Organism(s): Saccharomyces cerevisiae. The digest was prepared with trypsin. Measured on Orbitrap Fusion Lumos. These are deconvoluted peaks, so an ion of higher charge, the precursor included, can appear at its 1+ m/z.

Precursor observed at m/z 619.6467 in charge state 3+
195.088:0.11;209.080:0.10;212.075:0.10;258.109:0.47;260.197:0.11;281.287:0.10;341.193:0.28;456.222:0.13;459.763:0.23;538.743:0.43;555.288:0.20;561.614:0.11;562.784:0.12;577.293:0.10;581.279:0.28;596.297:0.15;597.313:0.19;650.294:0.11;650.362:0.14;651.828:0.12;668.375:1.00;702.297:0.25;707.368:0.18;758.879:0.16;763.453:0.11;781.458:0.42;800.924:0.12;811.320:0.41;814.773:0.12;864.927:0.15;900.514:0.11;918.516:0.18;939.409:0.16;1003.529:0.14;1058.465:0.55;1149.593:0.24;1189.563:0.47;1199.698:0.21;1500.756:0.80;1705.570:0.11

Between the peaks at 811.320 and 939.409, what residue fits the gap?
Subtraction gives 128.089, which matches the residue mass of lysine (K) (128.095).

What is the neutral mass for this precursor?
It is 1855.918 Da, since (m/z − 1.00728) × 3 gives that value.

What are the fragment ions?
195.088,int(GH)
258.109,b3
341.193,y3
456.222,y4
459.763,y8++
538.743,b10++
555.288,y5
650.362,y6-H2O
651.828,b12++
668.375,y6
707.368,y12++
758.879,b14++
763.453,y7-H2O
781.458,y7
811.320,b8
900.514,y8-H2O
918.516,y8
939.409,b9
1058.465,b10-H2O
1189.563,b11
1500.756,y13

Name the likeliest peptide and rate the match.
* AGEVSHDDKHIIVDGHK [99%]

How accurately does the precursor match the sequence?
The calculated value is m/z 619.6465, and the resulting error is +0.3 ppm.

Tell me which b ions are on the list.
b3, b8, b9, b10, b11, b12 and b14.

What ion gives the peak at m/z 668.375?
The peak at m/z 668.375 is the ion y6, which here means the last 6 residues (IVDGHK), charge 1+.

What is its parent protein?
Glyceraldehyde-3-phosphate dehydrogenase 2 (TDH2, P00358), residues 55 to 71.